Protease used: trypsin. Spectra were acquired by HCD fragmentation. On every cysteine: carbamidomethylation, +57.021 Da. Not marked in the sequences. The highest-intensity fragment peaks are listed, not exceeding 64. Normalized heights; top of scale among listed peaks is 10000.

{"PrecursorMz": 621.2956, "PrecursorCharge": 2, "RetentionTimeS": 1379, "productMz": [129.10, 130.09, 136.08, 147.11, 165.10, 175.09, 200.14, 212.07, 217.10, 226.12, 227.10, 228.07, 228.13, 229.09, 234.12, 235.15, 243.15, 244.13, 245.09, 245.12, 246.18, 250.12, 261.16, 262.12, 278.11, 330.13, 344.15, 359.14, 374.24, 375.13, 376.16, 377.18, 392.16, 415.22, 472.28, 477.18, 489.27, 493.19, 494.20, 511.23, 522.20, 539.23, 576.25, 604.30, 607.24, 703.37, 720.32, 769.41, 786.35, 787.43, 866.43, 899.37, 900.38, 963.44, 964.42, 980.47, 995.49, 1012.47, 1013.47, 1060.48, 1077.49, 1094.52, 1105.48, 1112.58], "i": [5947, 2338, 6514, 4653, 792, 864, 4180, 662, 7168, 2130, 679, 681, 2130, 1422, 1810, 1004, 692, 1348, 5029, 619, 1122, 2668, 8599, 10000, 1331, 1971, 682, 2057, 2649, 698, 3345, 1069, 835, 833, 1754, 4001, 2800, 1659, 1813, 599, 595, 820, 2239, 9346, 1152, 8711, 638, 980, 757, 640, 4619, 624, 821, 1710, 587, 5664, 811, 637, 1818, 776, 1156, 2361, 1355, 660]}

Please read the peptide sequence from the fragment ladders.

At charge 2+, a precursor m/z of 621.2956 gives a neutral mass of 1240.577 Da.

Start at 19.018 (water plus a proton) and follow the y series from the C-terminus:
y1 147.11: +128.09 = K
y2 261.16: +114.05 = N
y3 374.24: +113.08 = L/I
y4 489.27: +115.03 = D
y5 604.30: +115.03 = D
y6 703.37: +99.07 = V
y7 866.43: +163.06 = Y
y8 980.47: +114.04 = N
y9 1094.52: +114.05 = N
Taking the last y ion from MH+ leaves 147.06 = F

b-ion series, N-terminus onward, starting at 1.007 (a proton):
b2 262.12: +261.11 = possibly F + N
b3 376.16: +114.04 = N

The match is FNNYVDDINK (calculated mass 1240.572 Da). The ladders do not distinguish L from I.

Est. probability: 99%
Assignments: 129.10 y1-18, 130.09 y1-17, 136.08 Imm-Y, 147.11 y1, 200.14 IN-28 internal, 228.13 IN internal, 229.09 NN internal, 234.12 a2, 243.15 y2-18, 244.13 y2-17, 245.09 b2-17, 250.12 NY-28 internal, 261.16 y2, 262.12 b2, 278.11 NY internal, 330.13 VDD internal, 344.15 DDI internal, 359.14 b3-17, 374.24 y3, 376.16 b3, 377.18 NYV internal, 392.16 NNY internal, 489.27 y4, 493.19 YVDD internal, 522.20 b4-17, 604.30 y5, 703.37 y6, 866.43 y7, 980.47 y8, 1077.49 y9-17, 1094.52 y9